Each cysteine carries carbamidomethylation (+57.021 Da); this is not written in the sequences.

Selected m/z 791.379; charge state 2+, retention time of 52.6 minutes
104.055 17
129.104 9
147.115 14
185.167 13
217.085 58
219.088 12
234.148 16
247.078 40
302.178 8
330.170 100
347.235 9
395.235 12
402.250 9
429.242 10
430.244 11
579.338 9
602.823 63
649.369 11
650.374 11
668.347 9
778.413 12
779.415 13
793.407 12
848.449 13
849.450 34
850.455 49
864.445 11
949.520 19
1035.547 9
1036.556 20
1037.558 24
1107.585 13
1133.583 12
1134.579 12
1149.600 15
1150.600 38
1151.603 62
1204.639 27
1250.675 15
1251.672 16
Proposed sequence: MDMPGAEENLVTFK
Reliability: strong, 90%
Not ruled out: none found
Theoretical neutral mass: 1580.7215 Da | Matched intensity: 23% | Residues the ladder does not order: M1-D2, G5-V11, T12-F13
Peak annotations:
104.055 17 immonium M
129.104 9 y1-18
147.115 14 y1
185.167 13 none
217.085 58 none
219.088 12 none
234.148 16 none
247.078 40 b2
302.178 8 none
330.170 100 none
347.235 9 none
395.235 12 y3
402.250 9 none
429.242 10 none
430.244 11 none
579.338 9 none
602.823 63 y11^2+
649.369 11 none
650.374 11 none
668.347 9 y12^2+
778.413 12 none
779.415 13 none
793.407 12 none
848.449 13 none
849.450 34 none
850.455 49 none
864.445 11 none
949.520 19 none
1035.547 9 none
1036.556 20 none
1037.558 24 none
1107.585 13 y10
1133.583 12 none
1134.579 12 none
1149.600 15 none
1150.600 38 none
1151.603 62 none
1204.639 27 y11
1250.675 15 none
1251.672 16 none

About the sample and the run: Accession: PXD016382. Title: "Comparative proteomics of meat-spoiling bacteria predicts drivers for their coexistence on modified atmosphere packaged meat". Recorded for this sample: material: bacterial cells; medium: meat simulation medium; time: exponential growth phase. Protease used: trypsin. Measured on Q Exactive HF-X (HCD).